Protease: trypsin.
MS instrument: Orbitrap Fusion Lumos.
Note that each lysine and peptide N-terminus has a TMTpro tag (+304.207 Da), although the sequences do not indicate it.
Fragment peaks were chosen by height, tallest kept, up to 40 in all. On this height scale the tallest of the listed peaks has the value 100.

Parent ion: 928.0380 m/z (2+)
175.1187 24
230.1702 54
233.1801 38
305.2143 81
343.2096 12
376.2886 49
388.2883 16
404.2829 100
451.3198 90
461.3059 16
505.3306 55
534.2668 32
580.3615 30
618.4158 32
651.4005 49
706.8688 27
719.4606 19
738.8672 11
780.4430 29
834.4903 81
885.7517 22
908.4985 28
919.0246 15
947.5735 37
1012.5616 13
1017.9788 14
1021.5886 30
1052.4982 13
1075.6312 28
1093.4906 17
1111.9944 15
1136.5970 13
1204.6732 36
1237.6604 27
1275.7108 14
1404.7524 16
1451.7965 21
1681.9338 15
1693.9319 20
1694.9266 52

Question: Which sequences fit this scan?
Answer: VTLTDLQEAEK
Assignment confidence: near certain, 99%

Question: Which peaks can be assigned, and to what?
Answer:
305.2143,intact tag
376.2886,a1
404.2829,b1
451.3198,y1
505.3306,b2
580.3615,y2
618.4158,b3
651.4005,y3
719.4606,b4
780.4430,y4
834.4903,b5
908.4985,y5
919.0246,p-H2O 2+
947.5735,b6
1021.5886,y6
1075.6312,b7
1204.6732,b8
1237.6604,y8
1275.7108,b9
1404.7524,b10
1451.7965,y10

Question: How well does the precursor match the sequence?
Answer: With a calculated m/z of 928.0370, the error comes to +1.0 ppm.

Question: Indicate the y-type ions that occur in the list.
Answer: y1, y2, y3, y4, y5, y6, y8 and y10.

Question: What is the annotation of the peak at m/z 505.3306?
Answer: It is b2 at m/z 505.3306: the first 2 residues (VT), charge 1+.

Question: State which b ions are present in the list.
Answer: b1, b2, b3, b4, b5, b6, b7, b8, b9 and b10.